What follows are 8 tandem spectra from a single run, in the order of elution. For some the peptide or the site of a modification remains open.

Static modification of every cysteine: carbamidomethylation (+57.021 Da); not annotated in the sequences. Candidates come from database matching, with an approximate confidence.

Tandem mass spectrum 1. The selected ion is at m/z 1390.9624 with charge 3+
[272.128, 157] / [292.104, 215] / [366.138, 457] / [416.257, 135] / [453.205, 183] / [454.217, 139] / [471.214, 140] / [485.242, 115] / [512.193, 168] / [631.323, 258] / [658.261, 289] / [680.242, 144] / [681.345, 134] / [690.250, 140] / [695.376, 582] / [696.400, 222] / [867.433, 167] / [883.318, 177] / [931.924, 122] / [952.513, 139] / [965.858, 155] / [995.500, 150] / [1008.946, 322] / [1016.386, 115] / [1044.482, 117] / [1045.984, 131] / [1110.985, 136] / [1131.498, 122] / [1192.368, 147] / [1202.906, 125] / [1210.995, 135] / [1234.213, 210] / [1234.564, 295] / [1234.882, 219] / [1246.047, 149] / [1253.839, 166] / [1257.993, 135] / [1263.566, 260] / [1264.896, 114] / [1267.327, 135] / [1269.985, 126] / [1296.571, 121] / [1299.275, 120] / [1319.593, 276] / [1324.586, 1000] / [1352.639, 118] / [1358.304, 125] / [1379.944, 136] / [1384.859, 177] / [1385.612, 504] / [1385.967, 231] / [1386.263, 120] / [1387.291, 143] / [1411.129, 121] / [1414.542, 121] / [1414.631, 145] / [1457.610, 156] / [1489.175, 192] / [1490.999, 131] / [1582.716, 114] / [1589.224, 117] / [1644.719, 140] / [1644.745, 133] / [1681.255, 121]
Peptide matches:
* AQPSSPLEGQAEGVETTGSQEAPGGGHSPS[Phospho]PPDQQPIYFR (35%)
* AQPSSPLEGQAEGVETTGSQEAPGGGHS[Phospho]PSPPDQQPIYFR (25%)
What each peak is (first sequence): 1324.59 is y38³⁺ | 695.38 is y5 | 1008.95 is y18²⁺ | 1234.56 is b13-H2O | 453.21 is b5-H2O | 867.43 is b9 | 995.50 is y19-H3PO4²⁺ | 471.21 is b5 | 681.35 is b7 | 1358.30 is precursor-H3PO4³⁺ | 931.92 is y16²⁺ | 1681.26 is y32²⁺ | 1411.13 is y27-H3PO4²⁺ | 1044.48 is y19²⁺ | 485.24 is y3

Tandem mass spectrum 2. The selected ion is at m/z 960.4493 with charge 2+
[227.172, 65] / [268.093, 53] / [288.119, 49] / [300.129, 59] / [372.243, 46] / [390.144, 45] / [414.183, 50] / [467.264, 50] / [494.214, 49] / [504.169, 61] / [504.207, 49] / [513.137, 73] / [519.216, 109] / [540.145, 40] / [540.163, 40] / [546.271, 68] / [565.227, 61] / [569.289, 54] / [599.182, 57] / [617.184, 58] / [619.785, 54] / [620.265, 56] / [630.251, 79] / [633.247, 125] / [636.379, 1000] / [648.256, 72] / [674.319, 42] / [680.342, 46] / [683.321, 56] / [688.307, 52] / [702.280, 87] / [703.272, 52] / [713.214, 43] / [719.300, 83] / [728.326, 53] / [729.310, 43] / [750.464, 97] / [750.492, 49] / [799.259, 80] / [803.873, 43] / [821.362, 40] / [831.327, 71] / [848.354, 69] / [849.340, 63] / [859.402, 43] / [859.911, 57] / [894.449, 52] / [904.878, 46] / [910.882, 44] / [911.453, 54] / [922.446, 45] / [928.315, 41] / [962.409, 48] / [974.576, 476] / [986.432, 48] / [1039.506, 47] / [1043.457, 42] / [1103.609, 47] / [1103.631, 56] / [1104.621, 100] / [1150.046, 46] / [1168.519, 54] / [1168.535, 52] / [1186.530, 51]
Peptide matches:
* S[Phospho]QSFSEAEPQLPPAPVR (65%)
* SQSFS[Phospho]EAEPQLPPAPVR (15%)
* SQS[Phospho]FSEAEPQLPPAPVR (10%)
What each peak is (first sequence): 636.38 is y6 | 974.58 is y9 | 519.22 is b5-H3PO4 | 719.30 is b7-H3PO4 | 799.26 is b7-H2O | 513.14 is b4-NH3 | 648.26 is b6-H3PO4 | 848.35 is b8-H3PO4 | 599.18 is b5-H2O | 1103.63 is y10 | 911.45 is precursor-H3PO4²⁺ | 1186.53 is b11-H3PO4 | 288.12 is internal-SEA | 928.32 is b8-H2O

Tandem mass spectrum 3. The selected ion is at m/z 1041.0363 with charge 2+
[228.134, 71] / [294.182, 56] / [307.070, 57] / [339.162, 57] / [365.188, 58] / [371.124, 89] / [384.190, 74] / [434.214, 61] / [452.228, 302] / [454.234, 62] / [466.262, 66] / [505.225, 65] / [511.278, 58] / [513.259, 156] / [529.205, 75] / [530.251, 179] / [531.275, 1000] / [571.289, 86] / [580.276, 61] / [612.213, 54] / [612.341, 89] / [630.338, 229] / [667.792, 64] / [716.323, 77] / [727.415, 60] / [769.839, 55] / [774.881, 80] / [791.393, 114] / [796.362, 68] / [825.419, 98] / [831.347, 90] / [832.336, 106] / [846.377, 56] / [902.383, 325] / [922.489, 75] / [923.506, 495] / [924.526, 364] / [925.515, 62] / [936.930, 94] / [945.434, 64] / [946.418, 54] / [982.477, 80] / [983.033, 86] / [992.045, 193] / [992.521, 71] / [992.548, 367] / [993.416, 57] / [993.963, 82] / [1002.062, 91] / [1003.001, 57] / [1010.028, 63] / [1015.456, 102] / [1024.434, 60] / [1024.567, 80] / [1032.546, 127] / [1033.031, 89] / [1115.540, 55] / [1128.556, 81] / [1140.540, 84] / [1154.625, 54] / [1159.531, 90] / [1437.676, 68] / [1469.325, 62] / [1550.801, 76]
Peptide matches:
* RPES[Phospho]PPSILTPPVVPTADK (80%)
* RPESPPS[Phospho]ILTPPVVPTADK (10%)
What each peak is (first sequence): 531.28 is y5 | 923.51 is y9 | 992.55 is precursor-H3PO4²⁺+i | 452.23 is b4-H3PO4 | 630.34 is y6 | 992.05 is precursor-H3PO4²⁺ | 513.26 is y5-H2O | 831.35 is b7 | 612.34 is y6-H2O | 1140.54 is b10-H2O | 1024.57 is y10 | 1550.80 is b14 | 365.19 is b3-H2O | 294.18 is internal-PPV

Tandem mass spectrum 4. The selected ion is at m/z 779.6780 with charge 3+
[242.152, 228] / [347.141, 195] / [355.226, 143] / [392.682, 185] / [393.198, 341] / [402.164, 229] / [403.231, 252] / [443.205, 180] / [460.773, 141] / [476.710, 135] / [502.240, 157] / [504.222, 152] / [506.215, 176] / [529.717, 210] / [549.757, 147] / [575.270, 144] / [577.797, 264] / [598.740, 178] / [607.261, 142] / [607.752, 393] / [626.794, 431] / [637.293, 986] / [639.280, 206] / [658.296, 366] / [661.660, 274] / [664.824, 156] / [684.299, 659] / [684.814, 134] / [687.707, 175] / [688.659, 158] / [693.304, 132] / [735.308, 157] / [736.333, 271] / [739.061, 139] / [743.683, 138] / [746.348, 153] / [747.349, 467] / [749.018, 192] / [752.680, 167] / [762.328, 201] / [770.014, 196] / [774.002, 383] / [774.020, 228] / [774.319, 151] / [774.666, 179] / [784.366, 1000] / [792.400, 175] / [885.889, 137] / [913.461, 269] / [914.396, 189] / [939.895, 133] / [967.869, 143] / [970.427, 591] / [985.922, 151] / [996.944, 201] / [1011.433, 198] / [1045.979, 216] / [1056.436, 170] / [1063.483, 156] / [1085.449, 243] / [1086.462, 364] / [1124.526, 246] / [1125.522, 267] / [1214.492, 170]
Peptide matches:
* CSVIRDS[Phospho]LLQDGEFSM[Oxidation]DLR (55%)
* CS[Phospho]VIRDSLLQDGEFSM[Oxidation]DLR (35%)
What each peak is (first sequence): 784.37 is y6 | 637.29 is y5 | 684.30 is b11²⁺ | 970.43 is y8 | 626.79 is b10²⁺ | 774.00 is precursor-NH3³⁺ | 913.46 is b8-H3PO4 | 1125.52 is b9+i | 577.80 is b10-H3PO4²⁺ | 403.23 is y3 | 1124.53 is b9 | 1085.45 is y9 | 242.15 is internal-LQ | 1011.43 is b8 | 347.14 is b3 | 392.68 is y6²⁺ | 598.74 is y10-NH3²⁺ | 506.22 is b8²⁺ | 607.26 is y10²⁺ | 885.89 is b15-NH3²⁺ | 476.71 is y8-H2O²⁺

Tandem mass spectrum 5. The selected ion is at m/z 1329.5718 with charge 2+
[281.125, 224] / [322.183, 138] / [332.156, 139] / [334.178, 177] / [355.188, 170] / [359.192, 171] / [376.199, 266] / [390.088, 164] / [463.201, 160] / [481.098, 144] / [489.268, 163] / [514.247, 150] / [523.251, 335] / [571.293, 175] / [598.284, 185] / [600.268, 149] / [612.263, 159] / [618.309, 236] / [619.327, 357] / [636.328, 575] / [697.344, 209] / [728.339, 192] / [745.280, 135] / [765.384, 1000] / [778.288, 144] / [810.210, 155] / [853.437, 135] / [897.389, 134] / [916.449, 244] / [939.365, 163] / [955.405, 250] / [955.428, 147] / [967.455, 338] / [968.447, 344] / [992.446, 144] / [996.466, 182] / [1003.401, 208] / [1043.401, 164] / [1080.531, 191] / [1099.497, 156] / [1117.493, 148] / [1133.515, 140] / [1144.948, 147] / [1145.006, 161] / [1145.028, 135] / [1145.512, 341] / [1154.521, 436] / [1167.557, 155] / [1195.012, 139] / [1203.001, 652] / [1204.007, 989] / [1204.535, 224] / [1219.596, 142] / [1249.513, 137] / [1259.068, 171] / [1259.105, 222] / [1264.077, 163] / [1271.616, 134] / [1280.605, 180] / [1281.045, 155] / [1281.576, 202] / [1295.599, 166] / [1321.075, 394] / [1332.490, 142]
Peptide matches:
* GPVPGDLSQTS[Phospho]EDQSLSDFEISNR (55%)
* GPVPGDLS[Phospho]QTSEDQSLSDFEISNR (20%)
* GPVPGDLSQT[Phospho]SEDQSLSDFEISNR (15%)
What each peak is (first sequence): 765.38 is y6 | 1203.00 is y21²⁺ | 636.33 is b7 | 1321.08 is precursor-NH3²⁺ | 967.46 is y8 | 523.25 is b6 | 376.20 is y3 | 618.31 is y5 | 1003.40 is y17-NH3²⁺ | 1080.53 is y9 | 1280.61 is precursor-H3PO4²⁺ | 1295.60 is y11 | 489.27 is y4 | 1167.56 is y10

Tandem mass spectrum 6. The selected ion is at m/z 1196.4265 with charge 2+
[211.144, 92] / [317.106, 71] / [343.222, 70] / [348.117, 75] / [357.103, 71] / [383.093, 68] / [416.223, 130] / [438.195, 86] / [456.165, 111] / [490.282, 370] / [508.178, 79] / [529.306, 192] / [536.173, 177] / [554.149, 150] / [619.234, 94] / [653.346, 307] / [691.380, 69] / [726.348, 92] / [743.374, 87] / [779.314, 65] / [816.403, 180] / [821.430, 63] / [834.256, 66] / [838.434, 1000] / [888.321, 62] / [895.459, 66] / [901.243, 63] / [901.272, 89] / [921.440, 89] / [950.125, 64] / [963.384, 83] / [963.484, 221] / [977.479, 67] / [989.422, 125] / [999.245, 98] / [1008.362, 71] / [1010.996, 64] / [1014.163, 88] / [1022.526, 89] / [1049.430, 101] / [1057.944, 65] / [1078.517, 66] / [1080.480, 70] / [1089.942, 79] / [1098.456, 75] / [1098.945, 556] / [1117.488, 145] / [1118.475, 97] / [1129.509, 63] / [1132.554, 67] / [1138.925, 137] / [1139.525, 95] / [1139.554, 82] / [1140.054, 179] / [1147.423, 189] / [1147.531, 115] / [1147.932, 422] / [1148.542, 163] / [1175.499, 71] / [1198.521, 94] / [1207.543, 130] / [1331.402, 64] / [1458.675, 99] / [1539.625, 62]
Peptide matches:
* VGDS[Phospho]DYS[Phospho]DGEEDFYYTEIK (95%)
Chemical formula: C98H136N20O46P2 | Order not fixed by the main ion series: V1-D5, Y6-D8, G9-E10, T16-K19
What each peak is: 1147.93 is precursor-H3PO4²⁺+i | 490.28 is y4 | 653.35 is y5 | 963.48 is y7 | 1147.42 is precursor-H3PO4²⁺ | 816.40 is y6 | 554.15 is b5 | 1207.54 is y9 | 456.17 is b5-H3PO4 | 999.25 is b8 | 619.23 is b6-H3PO4 | 901.27 is b8-H3PO4 | 1078.52 is y8 | 1331.40 is b12-H3PO4

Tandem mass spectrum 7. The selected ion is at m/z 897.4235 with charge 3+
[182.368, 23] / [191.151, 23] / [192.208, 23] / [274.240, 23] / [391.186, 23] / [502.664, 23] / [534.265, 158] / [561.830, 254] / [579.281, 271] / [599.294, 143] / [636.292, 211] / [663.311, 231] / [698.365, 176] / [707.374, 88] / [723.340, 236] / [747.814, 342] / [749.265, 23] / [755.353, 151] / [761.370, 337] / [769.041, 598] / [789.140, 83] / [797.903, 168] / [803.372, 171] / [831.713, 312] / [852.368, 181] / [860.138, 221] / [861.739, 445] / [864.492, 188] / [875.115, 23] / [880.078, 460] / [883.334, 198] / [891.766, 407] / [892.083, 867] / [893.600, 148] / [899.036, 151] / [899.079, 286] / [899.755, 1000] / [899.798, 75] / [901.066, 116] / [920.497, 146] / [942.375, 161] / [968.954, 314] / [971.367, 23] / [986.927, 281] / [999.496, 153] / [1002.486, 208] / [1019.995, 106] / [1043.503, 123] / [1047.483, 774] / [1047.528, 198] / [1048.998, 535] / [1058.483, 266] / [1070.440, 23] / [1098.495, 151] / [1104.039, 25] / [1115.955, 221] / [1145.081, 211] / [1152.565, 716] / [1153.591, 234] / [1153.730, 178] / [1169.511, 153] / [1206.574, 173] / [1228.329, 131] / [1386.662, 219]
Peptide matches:
* EQEPIGTDLDAVRT[Phospho]PEPLEEFPK (90%)
Chemical formula: C115H181N28O44P | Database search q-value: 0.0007 | Order not fixed by the main ion series: E1-E3, G6-T7, D8-D10, V12-T14, P15-K23
What each peak is: 1047.48 is y18²⁺ | 1152.57 is y20²⁺ | 891.77 is precursor-NH3³⁺ | 761.37 is y12²⁺ | 579.28 is b5-H2O | 636.29 is b6-H2O | 852.37 is b8-H2O | 803.37 is b14²⁺ | 534.27 is y9-H2O²⁺ | 1169.51 is b11 | 755.35 is b7 | 1098.50 is b10 | 1104.04 is y19²⁺

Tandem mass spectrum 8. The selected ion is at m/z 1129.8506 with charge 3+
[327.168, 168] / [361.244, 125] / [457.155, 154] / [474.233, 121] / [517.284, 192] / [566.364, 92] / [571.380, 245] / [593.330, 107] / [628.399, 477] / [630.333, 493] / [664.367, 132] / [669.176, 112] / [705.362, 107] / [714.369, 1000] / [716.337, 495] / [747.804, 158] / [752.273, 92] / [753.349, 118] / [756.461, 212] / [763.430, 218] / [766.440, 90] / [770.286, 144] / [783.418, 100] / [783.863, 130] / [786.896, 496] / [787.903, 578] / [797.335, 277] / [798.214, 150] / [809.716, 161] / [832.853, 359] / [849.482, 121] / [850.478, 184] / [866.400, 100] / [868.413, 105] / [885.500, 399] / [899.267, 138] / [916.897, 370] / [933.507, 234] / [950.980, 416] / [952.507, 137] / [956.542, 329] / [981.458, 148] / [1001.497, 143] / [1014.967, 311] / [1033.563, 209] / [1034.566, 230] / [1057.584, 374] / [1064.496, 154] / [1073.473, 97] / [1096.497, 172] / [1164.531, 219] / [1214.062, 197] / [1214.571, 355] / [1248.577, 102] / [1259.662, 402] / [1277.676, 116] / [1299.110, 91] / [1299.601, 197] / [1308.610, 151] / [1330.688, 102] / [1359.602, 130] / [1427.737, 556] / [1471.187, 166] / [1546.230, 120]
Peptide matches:
* IPS[Phospho]PLQPEMQGTPDDEPSEPEPSPSTLIYR (60%)
What each peak is: 786.90 is y14²⁺ | 716.34 is b6 | 630.33 is y11²⁺ | 1259.66 is y11 | 1014.97 is y18²⁺ | 1034.57 is y9+i | 1033.56 is y9 | 517.28 is y9²⁺ | 457.16 is internal-PDDE | 1359.60 is b12 | 849.48 is y7 | 1073.47 is b9

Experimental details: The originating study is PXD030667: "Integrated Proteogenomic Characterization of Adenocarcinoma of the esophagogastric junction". Biological source: Homo sapiens. Proteins were digested with trypsin. The instrument was autoflex.